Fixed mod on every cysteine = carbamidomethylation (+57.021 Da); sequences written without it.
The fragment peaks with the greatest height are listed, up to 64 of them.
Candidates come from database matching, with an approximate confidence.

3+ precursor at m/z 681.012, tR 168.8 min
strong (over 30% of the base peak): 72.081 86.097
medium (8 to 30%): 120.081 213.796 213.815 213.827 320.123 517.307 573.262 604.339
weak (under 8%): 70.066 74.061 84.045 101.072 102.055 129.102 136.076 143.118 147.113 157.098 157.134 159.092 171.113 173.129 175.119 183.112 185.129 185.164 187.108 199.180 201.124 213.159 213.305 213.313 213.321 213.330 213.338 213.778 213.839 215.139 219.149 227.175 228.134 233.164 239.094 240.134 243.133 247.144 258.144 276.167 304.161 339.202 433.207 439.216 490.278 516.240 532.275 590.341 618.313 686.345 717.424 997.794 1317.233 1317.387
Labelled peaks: 175.119 is y(1)+ +R, 276.167 is y(2)+ +T, 517.307 is y(5)+ +GAI, 604.339 is y(6)+ +S, 717.424 is y(7)+ +L, 320.123 is b(3)+ +DGF, 433.207 is b(4)+ +L, 532.275 is b(5)+ +V, 618.313 is y(12)-NH3++, 129.102 is int VG-CO, 157.098 is int VG, 157.134 is int AI-CO, 173.129 is int LS-CO, 183.112 is int LS-H2O, 185.129 is int AI, 185.164 is int LV-CO, 201.124 is int LS, 213.159 is int LV, 215.139 is int IT, 228.134 is int VGA, 240.134 is int LSG-H2O, 258.144 is int LSG, 72.081 is imm(V), 74.061 is imm(T), 84.045 is imm(E-H2O), 86.097 is imm(L/I), 102.055 is imm(E), 120.081 is imm(F), 136.076 is imm(Y)
Call: DGFLVGAEASYDVLSGAITR
Match probability: 90%
Chemical formula: C90H141N23O31 | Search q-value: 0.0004 | Protein match: Voltage-dependent anion channel protein 2 (CNAG_02974, J9VHP1) | Protein positions: 148-167 | Observed mass: 2040.014 Da | Order not shown by the fragments: D1-F3, G6-V13, G16-I18

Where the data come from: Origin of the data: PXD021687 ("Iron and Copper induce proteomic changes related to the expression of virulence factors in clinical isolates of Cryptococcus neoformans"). Taxonomy: Cryptococcus neoformans VNI. Conditions of this sample: strain: clinical isolate 2807 (VNI); material: cytoplasmic protein extract of yeast cells; medium: minimal medium. Digestion was done with trypsin. MS/MS acquired on Q Exactive HF.